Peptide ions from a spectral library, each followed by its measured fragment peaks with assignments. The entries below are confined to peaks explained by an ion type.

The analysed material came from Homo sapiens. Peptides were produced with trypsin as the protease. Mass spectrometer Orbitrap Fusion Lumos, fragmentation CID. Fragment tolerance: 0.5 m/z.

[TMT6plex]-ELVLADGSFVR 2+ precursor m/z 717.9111
359.24  13 [b1]
472.29  19 [b2]
565.41  100 [y5]
571.36  29 [b3]
684.50  23 [b4]
709.12  12 [parent-H2O²⁺]
751.37  12 [y7]
864.51  28 [y8]
870.56  95 [b6]
871.46  5 [b6 M+1]
945.54  7 [y9-H2O]
963.54  20 [y9]
996.57  6 [b8-H2O]
1014.67  8 [b8]
1076.63  17 [y10]
1260.73  10 [b10]
Conf.: 0.99